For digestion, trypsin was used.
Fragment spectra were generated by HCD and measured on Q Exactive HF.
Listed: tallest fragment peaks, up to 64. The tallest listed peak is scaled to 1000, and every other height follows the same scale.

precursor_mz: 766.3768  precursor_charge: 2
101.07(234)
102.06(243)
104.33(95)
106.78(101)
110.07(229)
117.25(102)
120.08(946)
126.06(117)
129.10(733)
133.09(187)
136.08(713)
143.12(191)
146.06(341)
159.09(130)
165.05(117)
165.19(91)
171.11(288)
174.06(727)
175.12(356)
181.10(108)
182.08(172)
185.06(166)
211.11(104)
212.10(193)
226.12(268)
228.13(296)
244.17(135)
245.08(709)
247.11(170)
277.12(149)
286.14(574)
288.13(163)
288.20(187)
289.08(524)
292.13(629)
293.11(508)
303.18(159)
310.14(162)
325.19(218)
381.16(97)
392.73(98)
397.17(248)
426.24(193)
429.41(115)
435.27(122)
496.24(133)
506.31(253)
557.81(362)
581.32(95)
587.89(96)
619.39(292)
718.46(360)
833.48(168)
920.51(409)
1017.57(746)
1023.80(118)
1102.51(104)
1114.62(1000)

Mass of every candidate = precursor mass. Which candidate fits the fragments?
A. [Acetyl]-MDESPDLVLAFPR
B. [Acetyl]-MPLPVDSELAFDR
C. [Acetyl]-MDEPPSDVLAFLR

Answer: C, [Acetyl]-MDEPPSDVLAFLR.

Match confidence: 99%
Matched peaks:
- 175.12: y1
- 288.20: y2
- 435.27: y3
- 506.31: y4
- 619.39: y5
- 718.46: y6
- 833.48: y7
- 920.51: y8
- 1017.57: y9
- 1114.62: y10
- 557.81: y10 2+
- 174.06: b1
- 289.08: b2
- 146.06: a1
- 245.08: int. DE
- 397.17: int. PPSD
- 496.24: int. PPSDV
- 102.06: E immonium
- 120.08: F immonium